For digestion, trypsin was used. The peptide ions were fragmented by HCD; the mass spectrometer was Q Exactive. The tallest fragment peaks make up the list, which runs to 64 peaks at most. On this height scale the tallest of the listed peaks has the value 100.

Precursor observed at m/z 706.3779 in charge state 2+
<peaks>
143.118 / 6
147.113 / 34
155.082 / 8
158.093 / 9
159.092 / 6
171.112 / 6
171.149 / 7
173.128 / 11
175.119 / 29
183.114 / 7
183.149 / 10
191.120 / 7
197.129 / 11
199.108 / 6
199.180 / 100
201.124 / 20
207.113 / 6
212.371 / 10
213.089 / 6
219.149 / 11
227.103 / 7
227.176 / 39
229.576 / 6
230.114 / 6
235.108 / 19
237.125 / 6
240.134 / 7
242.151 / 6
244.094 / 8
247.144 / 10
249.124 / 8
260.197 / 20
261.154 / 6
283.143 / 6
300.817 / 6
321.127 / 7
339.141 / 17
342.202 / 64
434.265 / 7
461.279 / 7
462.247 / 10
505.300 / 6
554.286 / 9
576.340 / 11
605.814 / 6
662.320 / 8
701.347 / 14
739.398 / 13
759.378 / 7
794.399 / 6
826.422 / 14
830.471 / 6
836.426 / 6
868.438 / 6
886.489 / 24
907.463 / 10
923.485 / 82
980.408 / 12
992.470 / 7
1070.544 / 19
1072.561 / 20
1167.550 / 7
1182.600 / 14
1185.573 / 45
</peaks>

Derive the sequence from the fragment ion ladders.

Taking the precursor at m/z 706.3779 with its charge of 2+, we get a neutral mass of 1410.741 Da.

y ions read from the C-terminal end; the starting point is water plus a proton (19.018):
y1 147.113: +128.095 = K
y2 260.197: +113.084 = L/I
y4 434.265: +174.068 = a gap consistent with S + S
y5 505.300: +71.035 = A
y6 576.340: +71.040 = A
y7 739.398: +163.058 = Y
y8 826.422: +87.024 = S
y9 923.485: +97.063 = P
y10 1070.544: +147.059 = F
y11 1185.573: +115.029 = D
Intact peptide (MH+) less the final y ion: 226.18 = a gap consistent with L/I + L/I

From the N-terminus, the b series, with one proton (1.007) as its origin:
b2 227.176: +226.169 = a gap consistent with L/I + L/I
b3 342.202: +115.026 = D
b(n) 836.426: +494.224 = a gap (residues unknown)
b(n) 907.463: +71.037 = A

Result: {226.169}DFPSYAA{174.068}LK, incomplete where a mass is shown. L is written for L/I.

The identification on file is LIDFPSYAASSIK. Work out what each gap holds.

226.169: LI, 226.168 by calculation
174.068: SS, 174.064 by calculation
Calculated mass 1410.739 Da; observed 1410.741 Da.

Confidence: very strong
Peak labels: 147.11 (y1), 173.13 (int. SI-28), 183.11 (int. SI-18), 199.18 (a2), 201.12 (int. SI), 207.11 (int. YA-28), 227.18 (b2), 230.11 (int. AAS), 235.11 (int. YA), 260.20 (y2), 342.20 (b3), 434.27 (y4), 462.25 (y9^2), 505.30 (y5), 576.34 (y6), 739.40 (y7), 826.42 (y8), 836.43 (b7), 907.46 (b8), 923.49 (y9), 1070.54 (y10), 1167.55 (y11-18), 1185.57 (y11)